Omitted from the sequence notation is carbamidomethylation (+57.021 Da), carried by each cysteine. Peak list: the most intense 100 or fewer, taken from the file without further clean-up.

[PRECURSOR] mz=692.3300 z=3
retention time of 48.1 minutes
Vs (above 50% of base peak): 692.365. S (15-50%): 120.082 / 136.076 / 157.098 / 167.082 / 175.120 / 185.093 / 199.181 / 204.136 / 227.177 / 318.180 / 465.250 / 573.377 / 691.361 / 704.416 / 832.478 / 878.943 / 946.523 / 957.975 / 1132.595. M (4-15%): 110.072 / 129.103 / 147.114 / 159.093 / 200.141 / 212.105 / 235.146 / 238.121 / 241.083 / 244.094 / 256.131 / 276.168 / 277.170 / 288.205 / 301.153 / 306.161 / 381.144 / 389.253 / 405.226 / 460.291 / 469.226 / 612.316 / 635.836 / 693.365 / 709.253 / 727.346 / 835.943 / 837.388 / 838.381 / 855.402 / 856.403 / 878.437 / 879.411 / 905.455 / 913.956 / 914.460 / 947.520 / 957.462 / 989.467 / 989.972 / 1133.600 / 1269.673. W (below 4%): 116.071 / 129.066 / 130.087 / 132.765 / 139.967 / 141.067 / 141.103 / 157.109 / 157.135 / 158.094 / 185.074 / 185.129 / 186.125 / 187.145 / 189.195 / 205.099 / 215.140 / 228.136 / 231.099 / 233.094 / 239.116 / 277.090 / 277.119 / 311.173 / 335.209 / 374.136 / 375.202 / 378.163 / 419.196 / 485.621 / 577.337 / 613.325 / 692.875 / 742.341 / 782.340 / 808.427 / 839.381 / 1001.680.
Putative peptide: PSASGM(+15.99)GTTHWNQMLATLR
Estimated confidence: probable, 90%
Molecular formula: C87H139N27O28S2
Error: -2.1 ppm
Cleavages seen: 13 of 18
Taxon: Homo sapiens
Annotation:
946.523,y8
1132.595,y9
175.120,y1
704.416,y6
573.377,y5
157.098,a2
185.093,b2
465.250,y8-17(2+)
832.478,y7
167.082,b2-18
947.520,y8 M+1
1133.600,y9 M+1
460.291,y4
110.072,imm(H)
389.253,y3
238.121,b3-18
989.467,y18(2+)
288.205,y2
159.093,imm(W)
1269.673,y10
256.131,b3
989.972,y18(2+) M+1
228.136,a3
742.341,b9-64
158.094,y1-17
186.125,y3-18(2+)
157.109,y1-18

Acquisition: The sample derives from Homo sapiens. Peptide fragmentation: HCD.